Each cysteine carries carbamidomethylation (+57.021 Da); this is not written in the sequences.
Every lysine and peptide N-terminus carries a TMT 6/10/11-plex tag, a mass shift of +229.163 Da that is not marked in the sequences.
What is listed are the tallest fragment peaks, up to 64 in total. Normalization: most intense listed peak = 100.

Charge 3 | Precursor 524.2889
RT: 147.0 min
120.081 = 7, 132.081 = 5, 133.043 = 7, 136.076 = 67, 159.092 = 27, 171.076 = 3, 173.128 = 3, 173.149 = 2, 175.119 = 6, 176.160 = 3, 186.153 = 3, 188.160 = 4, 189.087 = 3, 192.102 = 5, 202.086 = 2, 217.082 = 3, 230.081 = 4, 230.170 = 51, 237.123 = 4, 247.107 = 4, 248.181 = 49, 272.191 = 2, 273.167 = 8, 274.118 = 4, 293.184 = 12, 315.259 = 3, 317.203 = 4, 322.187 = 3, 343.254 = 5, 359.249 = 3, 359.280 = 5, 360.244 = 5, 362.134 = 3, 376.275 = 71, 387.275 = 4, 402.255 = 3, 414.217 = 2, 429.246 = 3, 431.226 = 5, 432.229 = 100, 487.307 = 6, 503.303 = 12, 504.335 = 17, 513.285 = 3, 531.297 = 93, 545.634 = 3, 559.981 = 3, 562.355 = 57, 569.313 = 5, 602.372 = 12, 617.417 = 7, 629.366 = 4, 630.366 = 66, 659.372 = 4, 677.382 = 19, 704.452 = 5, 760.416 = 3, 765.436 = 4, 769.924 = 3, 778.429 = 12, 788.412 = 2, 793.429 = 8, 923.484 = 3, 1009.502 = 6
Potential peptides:
1) SDVVYTDWK: 0.99
PTMs: only the fixed ones
Molecular formula: C67[13C]8H113N13[15N]2O21
Calculated monoisotopic mass: 1569.8445 Da
Mass error: +0.3 ppm
Explained intensity: 74%
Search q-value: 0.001
Organism: Homo sapiens
Precursor neutral mass: 1569.845 Da
Residues the ladder does not order: none
Peaks accounted for:
136.076	imm(Y)
159.092	imm(W)
189.087	int TD-CO
217.082	int TD
230.170	tag ion
273.167	y2-NH3(2+)
317.203	b1
359.249	y1-NH3
376.275	y1
414.217	b2-H2O
432.229	b2
503.303	a3
513.285	b3-H2O
531.297	b3
562.355	y2
602.372	a4
630.366	b4
659.372	y3-H2O
677.382	y3
760.416	y4-H2O
765.436	a5
778.429	y4
793.429	b5
923.484	y5-H2O
1009.502	b7

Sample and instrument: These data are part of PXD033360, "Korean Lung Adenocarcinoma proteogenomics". This one is from Homo sapiens. Recorded for this sample: material: lung tissue; clinical group: never-smoker lung adenocarcinoma without EGFR or ALK alteration; extract: tryptic peptides, high-pH reversed-phase fraction, global proteome; fraction: 15. Digestion was done with trypsin. Acquisition details: instrument Q Exactive, fragmentation HCD.